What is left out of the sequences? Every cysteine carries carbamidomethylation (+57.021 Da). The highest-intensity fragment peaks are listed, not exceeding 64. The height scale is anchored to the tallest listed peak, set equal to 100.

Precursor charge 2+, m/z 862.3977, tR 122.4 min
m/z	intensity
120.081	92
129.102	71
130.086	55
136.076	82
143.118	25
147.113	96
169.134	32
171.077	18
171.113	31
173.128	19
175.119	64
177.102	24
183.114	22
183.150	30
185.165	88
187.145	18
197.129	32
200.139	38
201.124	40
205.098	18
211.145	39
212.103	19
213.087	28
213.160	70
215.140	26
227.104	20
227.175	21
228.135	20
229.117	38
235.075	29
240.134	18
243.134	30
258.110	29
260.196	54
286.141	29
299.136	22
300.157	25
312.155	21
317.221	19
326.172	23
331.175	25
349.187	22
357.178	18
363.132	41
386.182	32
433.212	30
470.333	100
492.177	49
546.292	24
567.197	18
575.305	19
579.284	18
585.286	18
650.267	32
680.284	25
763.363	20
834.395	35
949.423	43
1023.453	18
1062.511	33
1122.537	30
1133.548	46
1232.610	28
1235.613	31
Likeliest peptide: M(ox)SQEVAIDALGDEW(ox)K (fairly high, 90%)
Elemental formula: C73H114N18O28S
Precursor error: +2.2 ppm
Cleavages seen: 10 of 14
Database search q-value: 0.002
Interpreted peaks: [(129.102, "y1-H2O"), (130.086, "y1-NH3"), (147.113, "y1"), (171.077, "b2-CH4SO"), (235.075, "b2"), (286.141, "int. LGD"), (299.136, "b3-CH4SO"), (300.157, "int. EVA"), (331.175, "y2-H2O"), (349.187, "y2"), (357.178, "int. QEV"), (363.132, "b3"), (492.177, "b4"), (763.363, "y6"), (834.395, "y7"), (949.423, "y8"), (1062.511, "y9"), (1133.548, "y10"), (1232.610, "y11")]

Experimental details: The study's record names Caenorhabditis elegans and Homo sapiens. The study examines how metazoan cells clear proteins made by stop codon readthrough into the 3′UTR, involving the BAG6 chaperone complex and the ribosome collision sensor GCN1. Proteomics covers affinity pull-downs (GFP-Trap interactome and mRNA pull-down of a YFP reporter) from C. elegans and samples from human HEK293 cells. The sample was digested using trypsin. Instrument: Q Exactive HF (fragmentation by HCD).